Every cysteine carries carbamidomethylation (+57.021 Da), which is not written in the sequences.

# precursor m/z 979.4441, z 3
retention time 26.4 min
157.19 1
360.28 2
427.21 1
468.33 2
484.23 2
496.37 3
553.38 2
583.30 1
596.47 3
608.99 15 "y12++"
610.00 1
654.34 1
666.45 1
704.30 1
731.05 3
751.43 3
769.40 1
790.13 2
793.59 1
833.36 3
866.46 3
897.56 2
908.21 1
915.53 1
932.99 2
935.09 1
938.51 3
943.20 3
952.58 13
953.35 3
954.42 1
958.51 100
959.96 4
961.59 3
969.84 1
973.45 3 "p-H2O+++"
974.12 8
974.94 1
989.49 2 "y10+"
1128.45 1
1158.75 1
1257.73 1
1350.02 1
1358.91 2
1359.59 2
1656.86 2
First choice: RPAAVASGQGSM[+15.9949]FAEEDARGQGEEEAGGR
ID confidence: 60%
Alternatives: -
Measured neutral mass: 2935.310 Da

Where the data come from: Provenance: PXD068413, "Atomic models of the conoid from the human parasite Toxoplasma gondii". Species of origin: Toxoplasma gondii. Digestion: trypsin. Instrument used: Orbitrap Eclipse. Low-resolution MS/MS; allow 0.5 m/z on fragment masses.